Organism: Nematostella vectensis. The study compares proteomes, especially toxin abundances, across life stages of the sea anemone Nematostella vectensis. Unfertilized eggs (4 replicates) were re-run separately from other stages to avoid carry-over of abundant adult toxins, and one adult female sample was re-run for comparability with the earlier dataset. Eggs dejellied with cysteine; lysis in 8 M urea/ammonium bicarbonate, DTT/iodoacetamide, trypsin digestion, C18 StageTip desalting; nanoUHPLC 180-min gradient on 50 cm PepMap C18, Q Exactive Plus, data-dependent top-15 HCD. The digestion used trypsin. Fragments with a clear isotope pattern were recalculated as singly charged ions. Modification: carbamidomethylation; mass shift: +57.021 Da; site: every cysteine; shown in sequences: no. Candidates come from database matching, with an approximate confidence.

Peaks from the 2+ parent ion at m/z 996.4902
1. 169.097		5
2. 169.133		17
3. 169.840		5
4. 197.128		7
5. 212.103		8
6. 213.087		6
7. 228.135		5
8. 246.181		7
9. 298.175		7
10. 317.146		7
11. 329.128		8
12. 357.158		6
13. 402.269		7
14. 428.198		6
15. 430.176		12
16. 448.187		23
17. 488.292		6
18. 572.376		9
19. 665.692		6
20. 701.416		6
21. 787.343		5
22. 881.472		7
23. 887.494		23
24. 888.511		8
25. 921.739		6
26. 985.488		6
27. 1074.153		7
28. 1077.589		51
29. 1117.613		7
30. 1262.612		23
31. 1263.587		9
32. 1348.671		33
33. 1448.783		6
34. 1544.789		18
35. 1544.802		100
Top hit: MSQTPVCAMVWEGLGVVK
Confidence: probable
Elemental formula: C87H142N22O25S3 | Calculated monoisotopic mass: 1990.9679 Da | Error: -1.0 ppm | Explained intensity: 61% | Bond coverage: 8 of 17 | Protein's organism: Nematostella vectensis | Neutral mass: 1990.966 Da | Order not shown by the fragments: M1-T4, P5-V6, C7-A8, M9-V10, G13-L14, G15-V16, V17-K18
Identified fragments:
169.133: int PV-CO
197.128: int PV
228.135: int GLG
246.181: y2
298.175: int TPV
317.146: int SQT
329.128: b3-H2O
357.158: int PVC
402.269: y4
428.198: int PVCA
430.176: b4-H2O
448.187: b4
572.376: y6
701.416: y7
887.494: y8
1117.613: y10
1348.671: y12
1544.802: y14